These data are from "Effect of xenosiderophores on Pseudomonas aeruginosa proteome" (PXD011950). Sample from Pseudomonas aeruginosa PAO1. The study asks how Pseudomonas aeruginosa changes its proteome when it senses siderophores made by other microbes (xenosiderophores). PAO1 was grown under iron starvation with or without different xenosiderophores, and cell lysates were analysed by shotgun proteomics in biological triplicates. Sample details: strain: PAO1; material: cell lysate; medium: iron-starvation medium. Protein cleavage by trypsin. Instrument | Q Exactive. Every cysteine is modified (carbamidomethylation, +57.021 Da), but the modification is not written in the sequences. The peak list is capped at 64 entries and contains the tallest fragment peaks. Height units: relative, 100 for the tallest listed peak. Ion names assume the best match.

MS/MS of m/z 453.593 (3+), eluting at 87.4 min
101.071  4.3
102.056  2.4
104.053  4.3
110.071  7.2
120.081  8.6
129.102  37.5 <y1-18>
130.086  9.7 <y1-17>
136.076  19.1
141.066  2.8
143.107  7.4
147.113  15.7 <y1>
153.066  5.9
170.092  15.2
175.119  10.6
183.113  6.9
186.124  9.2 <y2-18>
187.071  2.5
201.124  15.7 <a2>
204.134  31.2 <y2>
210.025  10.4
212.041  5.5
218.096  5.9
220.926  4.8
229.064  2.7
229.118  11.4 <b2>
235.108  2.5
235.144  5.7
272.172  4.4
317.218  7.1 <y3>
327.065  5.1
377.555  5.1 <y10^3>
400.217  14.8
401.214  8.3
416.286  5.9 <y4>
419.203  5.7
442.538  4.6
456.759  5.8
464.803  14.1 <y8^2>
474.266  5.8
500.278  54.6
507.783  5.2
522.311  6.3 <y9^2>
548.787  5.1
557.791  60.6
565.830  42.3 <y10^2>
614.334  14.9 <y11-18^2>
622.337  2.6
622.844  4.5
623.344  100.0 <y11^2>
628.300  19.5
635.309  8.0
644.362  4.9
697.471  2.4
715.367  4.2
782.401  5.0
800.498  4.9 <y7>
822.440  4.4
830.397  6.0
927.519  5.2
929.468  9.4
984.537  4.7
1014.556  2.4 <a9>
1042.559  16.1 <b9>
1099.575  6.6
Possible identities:
#1 IDSDKIRDVIGK (0.99)
Modifications: none; Elemental formula: C58H103N17O20; Calculated monoisotopic mass: 1357.7565 Da; Intensity explained: 47%; Species: Pseudomonas aeruginosa; Residues the ladder does not order: I6-D8